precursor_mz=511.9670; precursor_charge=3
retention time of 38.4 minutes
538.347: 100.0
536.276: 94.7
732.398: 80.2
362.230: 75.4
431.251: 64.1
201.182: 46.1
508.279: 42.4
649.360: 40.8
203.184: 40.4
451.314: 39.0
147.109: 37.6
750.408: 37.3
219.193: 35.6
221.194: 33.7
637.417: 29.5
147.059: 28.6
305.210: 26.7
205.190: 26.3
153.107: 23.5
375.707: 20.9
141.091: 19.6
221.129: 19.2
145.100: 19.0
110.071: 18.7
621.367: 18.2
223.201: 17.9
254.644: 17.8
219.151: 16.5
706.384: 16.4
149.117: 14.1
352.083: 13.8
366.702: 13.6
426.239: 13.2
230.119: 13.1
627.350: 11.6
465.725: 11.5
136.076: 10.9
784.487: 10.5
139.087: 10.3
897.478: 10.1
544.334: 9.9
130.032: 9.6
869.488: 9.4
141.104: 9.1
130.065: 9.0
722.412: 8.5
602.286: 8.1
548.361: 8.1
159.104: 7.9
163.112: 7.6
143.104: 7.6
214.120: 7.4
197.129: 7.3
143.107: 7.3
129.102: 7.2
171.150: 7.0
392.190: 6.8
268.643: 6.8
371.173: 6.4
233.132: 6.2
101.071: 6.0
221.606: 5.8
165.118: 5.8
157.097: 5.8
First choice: [iTRAQ8plex]-GC[Propionamide]LTFVSK[iTRAQ8plex]
Match confidence: 0.90
Modifications: an iTRAQ 8-plex tag on the N-terminus, propionamide on C2 and an iTRAQ 8-plex tag on K8 | Share of listed intensity explained: 44% | Bond coverage: 7 of 7 | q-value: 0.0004 | Residues whose order the peaks leave open: none
Ion assignments:
  305.210 whole tag
  362.230 b1
  451.314 y1
  508.279 a2
  536.276 b2
  538.347 y2
  621.367 a3
  637.417 y3
  649.360 b3
  722.412 a4
  732.398 b4-18
  750.408 b4
  784.487 y4
  897.478 b5

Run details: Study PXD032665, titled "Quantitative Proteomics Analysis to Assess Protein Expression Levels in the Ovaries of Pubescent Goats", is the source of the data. Sample: Capra hircus. Conditions of this sample: strain: Anhui white goat; material: ovary; itraq mix: prepubertal and pubertal ovaries. The protein sample was treated with trypsin for digestion. The instrument in this experiment was Q Exactive HF.